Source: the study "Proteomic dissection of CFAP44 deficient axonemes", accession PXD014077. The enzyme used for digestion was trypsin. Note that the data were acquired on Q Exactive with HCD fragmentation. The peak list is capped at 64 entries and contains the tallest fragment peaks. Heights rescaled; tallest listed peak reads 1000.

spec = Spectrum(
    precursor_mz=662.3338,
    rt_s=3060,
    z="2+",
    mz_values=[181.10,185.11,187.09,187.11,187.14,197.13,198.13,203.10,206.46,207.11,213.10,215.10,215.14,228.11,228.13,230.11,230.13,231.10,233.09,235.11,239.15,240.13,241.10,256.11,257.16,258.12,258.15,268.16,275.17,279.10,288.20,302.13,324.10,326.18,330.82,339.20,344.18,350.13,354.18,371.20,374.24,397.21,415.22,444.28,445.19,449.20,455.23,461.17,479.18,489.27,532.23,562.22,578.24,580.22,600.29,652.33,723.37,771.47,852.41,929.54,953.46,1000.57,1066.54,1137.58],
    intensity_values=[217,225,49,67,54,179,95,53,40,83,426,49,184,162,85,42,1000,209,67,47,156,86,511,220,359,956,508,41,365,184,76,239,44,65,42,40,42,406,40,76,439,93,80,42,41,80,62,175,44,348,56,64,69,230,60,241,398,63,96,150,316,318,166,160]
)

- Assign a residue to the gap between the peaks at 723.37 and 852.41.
  The peaks are 129.04 apart, matching glutamate (E) with residue mass 129.04.

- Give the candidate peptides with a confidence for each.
  * WALTEAYDVQK (99%)

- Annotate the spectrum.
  {"275.17": "y2", "374.24": "y3", "489.27": "y4", "652.33": "y5", "723.37": "y6", "852.41": "y7", "953.46": "y8", "1066.54": "y9", "1137.58": "y10", "258.12": "b2", "257.16": "y2-H2O", "258.15": "y2-NH3", "230.13": "a2", "187.11": "DV-CO internal", "187.14": "LT-CO internal", "197.13": "LT-H2O internal", "203.10": "TE-CO internal", "207.11": "AY-CO internal", "215.10": "DV internal", "215.14": "LT internal", "228.13": "VQ internal", "231.10": "TE internal", "235.11": "AY internal", "279.10": "YD internal", "302.13": "TEA internal", "344.18": "LTE internal", "350.13": "AYD internal", "415.22": "ALTE internal", "449.20": "AYDV internal", "479.18": "EAYD internal"}

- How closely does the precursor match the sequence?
  Compared with the calculated m/z (662.3326), the error amounts to +1.8 ppm.